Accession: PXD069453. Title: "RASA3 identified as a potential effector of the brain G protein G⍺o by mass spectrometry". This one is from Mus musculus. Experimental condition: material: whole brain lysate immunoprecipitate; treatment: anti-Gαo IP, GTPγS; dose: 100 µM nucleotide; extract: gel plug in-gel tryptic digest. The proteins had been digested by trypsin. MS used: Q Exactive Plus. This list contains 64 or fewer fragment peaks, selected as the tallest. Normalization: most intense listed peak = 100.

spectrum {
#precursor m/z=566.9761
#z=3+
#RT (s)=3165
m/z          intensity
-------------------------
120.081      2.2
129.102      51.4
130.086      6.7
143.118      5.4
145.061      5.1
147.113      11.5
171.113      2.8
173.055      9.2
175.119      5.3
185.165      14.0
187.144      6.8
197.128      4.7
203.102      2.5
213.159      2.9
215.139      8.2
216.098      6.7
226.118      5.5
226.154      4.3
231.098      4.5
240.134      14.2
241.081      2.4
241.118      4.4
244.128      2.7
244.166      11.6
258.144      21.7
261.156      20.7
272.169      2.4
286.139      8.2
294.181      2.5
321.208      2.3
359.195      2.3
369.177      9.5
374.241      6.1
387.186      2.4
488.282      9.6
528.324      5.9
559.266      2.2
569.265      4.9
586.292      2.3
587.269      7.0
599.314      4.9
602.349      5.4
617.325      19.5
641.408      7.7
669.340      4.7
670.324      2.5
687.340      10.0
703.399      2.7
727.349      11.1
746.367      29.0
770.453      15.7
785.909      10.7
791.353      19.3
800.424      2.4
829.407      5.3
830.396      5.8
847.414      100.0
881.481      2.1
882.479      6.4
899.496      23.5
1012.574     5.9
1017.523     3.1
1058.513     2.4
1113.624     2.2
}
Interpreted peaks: 147.113 y1, 244.166 y2, 528.324 y4, 641.408 y5, 321.208 y5^2+, 770.453 y6, 899.496 y7, 1012.574 y8, 1113.624 y9, 785.909 y13^2+, 586.292 b5, 687.340 b6, 800.424 b7, 1058.513 b9, 129.102 y1-H2O, 130.086 y1-NH3, 226.154 y2-H2O, 881.481 y7-H2O, 569.265 b5-NH3
Best match: KSQQNTLEELRQPK
How sure: 0.99
Could also be: -
Chemical formula: C71H123N23O25
Calculated monoisotopic mass: 1697.9060 Da
Precursor mass error: +0.2 ppm
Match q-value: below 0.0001
Protein: G protein-regulated inducer of neurite outgrowth 3 (Gprin3, Q8BWS5)
Protein's organism: Mus musculus